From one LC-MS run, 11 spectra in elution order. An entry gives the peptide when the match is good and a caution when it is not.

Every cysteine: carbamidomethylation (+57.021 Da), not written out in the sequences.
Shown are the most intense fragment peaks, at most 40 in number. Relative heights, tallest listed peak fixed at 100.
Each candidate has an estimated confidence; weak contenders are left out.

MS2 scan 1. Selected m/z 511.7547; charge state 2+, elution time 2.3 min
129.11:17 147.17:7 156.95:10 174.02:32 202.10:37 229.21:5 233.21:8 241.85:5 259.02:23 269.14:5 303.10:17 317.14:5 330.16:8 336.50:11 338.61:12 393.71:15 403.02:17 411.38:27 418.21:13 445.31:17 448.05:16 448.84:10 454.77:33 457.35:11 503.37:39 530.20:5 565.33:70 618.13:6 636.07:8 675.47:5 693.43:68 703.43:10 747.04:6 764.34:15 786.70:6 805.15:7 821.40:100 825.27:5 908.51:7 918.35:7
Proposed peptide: NSGAQFDRK (confidence 99%)
PTMs: none
Theoretical neutral mass: 1021.4941 Da
Precursor error: +0.7 ppm
Share of listed intensity explained: 66%
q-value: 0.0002
Order not shown by the fragments: none
Peak labels: [(821.40, "y7"), (565.33, "y4"), (693.43, "y5"), (202.10, "b2"), (454.77, "y8(2+)"), (174.02, "a2"), (411.38, "y7(2+)"), (259.02, "b3"), (129.11, "y1-H2O"), (303.10, "y2"), (764.34, "y6"), (418.21, "y3"), (330.16, "b4"), (147.17, "y1"), (908.51, "y8"), (675.47, "y5-H2O")]

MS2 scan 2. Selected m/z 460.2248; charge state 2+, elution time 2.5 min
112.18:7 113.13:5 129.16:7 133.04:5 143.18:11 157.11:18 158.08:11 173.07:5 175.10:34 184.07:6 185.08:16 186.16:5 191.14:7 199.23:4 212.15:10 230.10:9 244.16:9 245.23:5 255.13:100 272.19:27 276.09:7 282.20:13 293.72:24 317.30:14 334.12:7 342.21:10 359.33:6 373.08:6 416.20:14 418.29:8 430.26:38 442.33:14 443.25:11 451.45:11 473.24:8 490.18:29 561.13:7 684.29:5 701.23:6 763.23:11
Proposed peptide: RSMDAPSR (confidence 98%)
PTMs: none
Theoretical neutral mass: 918.4341 Da
Precursor error: +1.0 ppm
Share of listed intensity explained: 34%
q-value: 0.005
Order not shown by the fragments: M3-D4, P6-S7
Peak labels: [(430.26, "y4"), (175.10, "y1"), (490.18, "b4"), (157.11, "y1-H2O"), (763.23, "y7"), (451.45, "parent-H2O(2+)"), (342.21, "y3-NH3"), (244.16, "b2"), (473.24, "b4-NH3"), (561.13, "b5"), (129.16, "a1"), (359.33, "y3")]

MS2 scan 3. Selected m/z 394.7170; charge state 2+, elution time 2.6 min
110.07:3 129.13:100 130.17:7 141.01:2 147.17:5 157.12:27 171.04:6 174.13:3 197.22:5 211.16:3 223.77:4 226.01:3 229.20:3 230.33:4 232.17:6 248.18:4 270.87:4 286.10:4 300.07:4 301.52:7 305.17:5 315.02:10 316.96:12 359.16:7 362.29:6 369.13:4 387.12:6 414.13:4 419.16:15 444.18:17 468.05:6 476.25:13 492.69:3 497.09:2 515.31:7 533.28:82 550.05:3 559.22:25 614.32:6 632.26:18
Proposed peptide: GVVGGGGGTK (confidence 99%)
PTMs: none
Theoretical neutral mass: 787.4188 Da
Precursor error: +0.8 ppm
Share of listed intensity explained: 64%
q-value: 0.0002
Order not shown by the fragments: G1-V2
Peak labels: [(129.13, "a2"), (533.28, "y7"), (157.12, "b2"), (632.26, "y8"), (419.16, "y5"), (476.25, "y6"), (316.96, "y8(2+)"), (515.31, "y7-H2O"), (362.29, "y4"), (147.17, "y1"), (305.17, "y3"), (248.18, "y2")]

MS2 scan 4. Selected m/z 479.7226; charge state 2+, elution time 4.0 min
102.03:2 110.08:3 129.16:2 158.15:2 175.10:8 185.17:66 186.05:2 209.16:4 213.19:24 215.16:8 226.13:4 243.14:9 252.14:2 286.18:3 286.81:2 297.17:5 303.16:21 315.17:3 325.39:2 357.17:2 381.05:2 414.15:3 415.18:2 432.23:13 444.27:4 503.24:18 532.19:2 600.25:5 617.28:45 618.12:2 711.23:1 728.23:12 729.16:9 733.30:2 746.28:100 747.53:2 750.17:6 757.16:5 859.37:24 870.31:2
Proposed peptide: unknown

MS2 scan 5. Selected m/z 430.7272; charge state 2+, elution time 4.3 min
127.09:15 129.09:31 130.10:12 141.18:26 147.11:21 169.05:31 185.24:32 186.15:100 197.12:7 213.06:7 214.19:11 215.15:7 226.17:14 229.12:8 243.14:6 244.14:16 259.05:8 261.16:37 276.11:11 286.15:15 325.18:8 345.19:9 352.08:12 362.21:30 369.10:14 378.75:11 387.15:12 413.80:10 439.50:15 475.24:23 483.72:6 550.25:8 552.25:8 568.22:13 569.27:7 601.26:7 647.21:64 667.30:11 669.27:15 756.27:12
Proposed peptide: NVGDITNK (confidence 99%)
PTMs: none
Theoretical neutral mass: 859.4399 Da
Precursor error: -0.1 ppm
Share of listed intensity explained: 51%
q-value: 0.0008
Order not shown by the fragments: N1-V2, G3-D4
Peak labels: [(186.15, "a2"), (647.21, "y6"), (261.16, "y2"), (129.09, "y1-H2O"), (362.21, "y3"), (475.24, "y4"), (147.11, "y1"), (244.14, "y2-NH3"), (369.10, "b4-NH3"), (214.19, "b2"), (345.19, "y3-NH3"), (197.12, "b2-NH3")]

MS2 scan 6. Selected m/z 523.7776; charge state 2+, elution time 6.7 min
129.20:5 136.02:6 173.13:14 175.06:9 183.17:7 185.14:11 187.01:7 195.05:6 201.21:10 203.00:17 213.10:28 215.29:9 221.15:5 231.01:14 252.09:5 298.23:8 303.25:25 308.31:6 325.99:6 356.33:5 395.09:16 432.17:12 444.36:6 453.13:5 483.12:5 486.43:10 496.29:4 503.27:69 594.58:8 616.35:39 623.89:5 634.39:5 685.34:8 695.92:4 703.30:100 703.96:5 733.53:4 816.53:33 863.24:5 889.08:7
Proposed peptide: ETISLAEQR (confidence 99%)
PTMs: none
Theoretical neutral mass: 1045.5404 Da
Precursor error: +0.2 ppm
Share of listed intensity explained: 65%
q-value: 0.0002
Order not shown by the fragments: E1-T2
Peak labels: [(703.30, "y6"), (503.27, "y4"), (616.35, "y5"), (816.53, "y7"), (213.10, "b2-H2O"), (303.25, "y2"), (203.00, "a2"), (231.01, "b2"), (432.17, "y3"), (175.06, "y1"), (685.34, "y6-H2O"), (252.09, "y4(2+)")]

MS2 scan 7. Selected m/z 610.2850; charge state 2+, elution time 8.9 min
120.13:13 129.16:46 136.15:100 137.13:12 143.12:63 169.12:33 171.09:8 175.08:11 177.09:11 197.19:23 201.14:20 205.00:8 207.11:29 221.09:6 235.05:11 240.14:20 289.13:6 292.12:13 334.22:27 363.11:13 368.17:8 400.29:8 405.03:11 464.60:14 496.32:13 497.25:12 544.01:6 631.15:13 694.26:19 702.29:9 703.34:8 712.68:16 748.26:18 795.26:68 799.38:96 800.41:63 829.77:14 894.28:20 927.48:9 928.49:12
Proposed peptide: DLPVTSEDMGR (confidence 90%)
PTMs: none
Theoretical neutral mass: 1218.5551 Da
Precursor error: +0.3 ppm
Share of listed intensity explained: 19%
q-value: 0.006
Order not shown by the fragments: D1-L2, S6-D8, M9-G10
Peak labels: [(795.26, "y7"), (201.14, "a2"), (894.28, "y8"), (694.26, "y6"), (496.32, "y9(2+)"), (363.11, "y3"), (175.08, "y1"), (544.01, "y10-H2O(2+)")]

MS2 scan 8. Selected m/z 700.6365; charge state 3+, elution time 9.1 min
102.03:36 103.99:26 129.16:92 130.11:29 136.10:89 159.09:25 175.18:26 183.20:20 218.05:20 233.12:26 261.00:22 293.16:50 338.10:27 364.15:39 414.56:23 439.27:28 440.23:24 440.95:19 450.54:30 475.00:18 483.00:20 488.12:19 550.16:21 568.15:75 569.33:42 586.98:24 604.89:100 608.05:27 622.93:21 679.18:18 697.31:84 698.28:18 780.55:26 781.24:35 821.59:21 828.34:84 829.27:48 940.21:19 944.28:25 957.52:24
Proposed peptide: KVMEYEYEAEMEETYR (confidence 99%)
PTMs: none
Theoretical neutral mass: 2098.8864 Da
Precursor error: +0.6 ppm
Share of listed intensity explained: 40%
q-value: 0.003
Order not shown by the fragments: K1-E4, Y5-E6, Y7-A9
Peak labels: [(136.10, "imm Y"), (697.31, "y5"), (828.34, "y6"), (568.15, "y4"), (829.27, "y6 iso1"), (439.27, "y3"), (338.10, "y2"), (103.99, "imm M"), (780.55, "b6"), (175.18, "y1"), (957.52, "y7"), (488.12, "b4"), (698.28, "y5 iso1")]

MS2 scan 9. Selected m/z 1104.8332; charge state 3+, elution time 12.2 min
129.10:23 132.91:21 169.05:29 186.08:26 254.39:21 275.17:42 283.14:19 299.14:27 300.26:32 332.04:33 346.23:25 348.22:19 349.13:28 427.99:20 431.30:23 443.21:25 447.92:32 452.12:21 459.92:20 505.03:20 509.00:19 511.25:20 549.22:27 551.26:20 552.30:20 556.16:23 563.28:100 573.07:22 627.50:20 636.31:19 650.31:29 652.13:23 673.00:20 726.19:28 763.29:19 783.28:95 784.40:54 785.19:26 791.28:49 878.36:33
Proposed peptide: no reliable match

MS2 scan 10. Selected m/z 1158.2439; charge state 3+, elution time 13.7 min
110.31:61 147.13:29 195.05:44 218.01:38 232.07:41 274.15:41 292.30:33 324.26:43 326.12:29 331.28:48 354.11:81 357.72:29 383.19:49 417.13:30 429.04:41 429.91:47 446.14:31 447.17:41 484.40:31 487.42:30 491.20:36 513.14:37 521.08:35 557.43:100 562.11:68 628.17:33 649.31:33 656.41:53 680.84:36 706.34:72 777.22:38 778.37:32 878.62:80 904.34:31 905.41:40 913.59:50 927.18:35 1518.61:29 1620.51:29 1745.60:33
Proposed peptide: FSHGQVVSLDELRPFQDPDLSSLQAGSACLAK (confidence 90%)
PTMs: only the fixed ones
Theoretical neutral mass: 3471.7093 Da
Precursor error: +0.2 ppm
Share of listed intensity explained: 43%
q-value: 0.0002
Order not shown by the fragments: F1-G4, V7-L23
Peak labels: [(557.43, "b5"), (354.11, "b3-H2O or y7(2+)"), (706.34, "y7"), (562.11, "y5"), (110.31, "imm H"), (656.41, "b6"), (331.28, "y3"), (429.04, "b4"), (905.41, "y9"), (218.01, "y2"), (777.22, "y8"), (491.20, "y4"), (649.31, "y6"), (147.13, "y1")]

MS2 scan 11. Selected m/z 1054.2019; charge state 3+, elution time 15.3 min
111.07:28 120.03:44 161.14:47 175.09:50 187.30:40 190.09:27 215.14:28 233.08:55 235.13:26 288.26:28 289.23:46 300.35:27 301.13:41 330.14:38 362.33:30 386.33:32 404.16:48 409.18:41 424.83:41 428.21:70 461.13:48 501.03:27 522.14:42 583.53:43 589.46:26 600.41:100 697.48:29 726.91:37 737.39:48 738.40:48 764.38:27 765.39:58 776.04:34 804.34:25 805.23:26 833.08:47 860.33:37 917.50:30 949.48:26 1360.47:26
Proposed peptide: TIDCKDAIFIMTSNVASDEIAQHALQLR (confidence 90%)
PTMs: only the fixed ones
Theoretical neutral mass: 3159.5693 Da
Precursor error: +4.6 ppm
Share of listed intensity explained: 32%
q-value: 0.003
Order not shown by the fragments: T1-I2, C4-A7, F9-I10, M11-S13, V15-Q22, A24-Q26
Peak labels: [(600.41, "y5"), (175.09, "y1"), (737.39, "y6"), (833.08, "y15(2+)"), (120.03, "imm F"), (330.14, "b3"), (776.04, "y14(2+)"), (917.50, "b8"), (215.14, "b2"), (288.26, "y2"), (589.46, "b10(2+)"), (804.34, "b7")]

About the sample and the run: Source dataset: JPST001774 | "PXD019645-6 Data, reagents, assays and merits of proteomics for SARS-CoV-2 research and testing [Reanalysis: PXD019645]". Protein digestion was performed with trypsin. These spectra were measured on Orbitrap Fusion Lumos. MS2 resolution: low (0.5 m/z tolerance).